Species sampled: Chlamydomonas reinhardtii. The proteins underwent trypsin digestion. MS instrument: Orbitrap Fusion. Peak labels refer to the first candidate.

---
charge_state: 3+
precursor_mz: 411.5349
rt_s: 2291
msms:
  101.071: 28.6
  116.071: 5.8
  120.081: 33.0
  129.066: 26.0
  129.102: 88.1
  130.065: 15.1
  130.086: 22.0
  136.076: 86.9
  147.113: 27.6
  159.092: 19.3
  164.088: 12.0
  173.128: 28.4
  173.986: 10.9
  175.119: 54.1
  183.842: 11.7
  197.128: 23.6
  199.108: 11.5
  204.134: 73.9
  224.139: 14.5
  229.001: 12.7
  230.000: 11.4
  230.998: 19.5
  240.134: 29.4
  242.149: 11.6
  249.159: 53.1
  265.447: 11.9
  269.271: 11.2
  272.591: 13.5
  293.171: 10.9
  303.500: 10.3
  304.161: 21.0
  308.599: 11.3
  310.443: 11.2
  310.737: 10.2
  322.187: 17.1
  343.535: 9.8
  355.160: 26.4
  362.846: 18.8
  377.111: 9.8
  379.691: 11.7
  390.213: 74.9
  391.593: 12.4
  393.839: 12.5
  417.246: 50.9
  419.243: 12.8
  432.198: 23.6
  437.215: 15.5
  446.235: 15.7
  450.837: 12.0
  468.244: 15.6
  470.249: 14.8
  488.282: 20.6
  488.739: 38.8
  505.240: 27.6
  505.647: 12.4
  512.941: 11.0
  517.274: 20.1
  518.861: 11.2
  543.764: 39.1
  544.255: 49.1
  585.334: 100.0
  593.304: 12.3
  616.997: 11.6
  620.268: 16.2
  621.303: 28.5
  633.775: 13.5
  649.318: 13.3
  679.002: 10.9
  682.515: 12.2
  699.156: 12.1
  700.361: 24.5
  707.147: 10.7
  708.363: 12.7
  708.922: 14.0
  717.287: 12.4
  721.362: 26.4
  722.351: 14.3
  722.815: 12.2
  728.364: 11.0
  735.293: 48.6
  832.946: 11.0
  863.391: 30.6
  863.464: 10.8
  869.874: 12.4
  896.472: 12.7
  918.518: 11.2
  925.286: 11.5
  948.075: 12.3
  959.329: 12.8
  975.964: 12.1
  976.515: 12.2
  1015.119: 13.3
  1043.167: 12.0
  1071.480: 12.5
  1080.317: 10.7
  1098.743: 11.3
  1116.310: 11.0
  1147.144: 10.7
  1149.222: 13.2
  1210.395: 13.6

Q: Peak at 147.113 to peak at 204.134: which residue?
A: A gap of 57.021 fits glycine (G), residue mass 57.021.

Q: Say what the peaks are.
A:
a2+	101.071
b2+	129.066
y1-H2O+	129.102
y1-NH3+	130.086
y1+	147.113
immonium W	159.092
y2+	204.134
y3+	390.213
y7++	432.198
y8++	488.739
y4+	505.240
y9-H2O++	543.764
y9-NH3++	544.255
y5+	620.268
a7+	700.361
y6-H2O+	717.287
b7+	728.364
y6+	735.293
y7+	863.391

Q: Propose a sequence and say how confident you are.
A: GAQLKDDDWGK - near certain

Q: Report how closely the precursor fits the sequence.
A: The theoretical m/z is 411.5350, which gives an error of -0.4 ppm.

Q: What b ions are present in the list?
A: b2 and b7.

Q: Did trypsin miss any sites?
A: Missed cleavage count: 1; located after K5.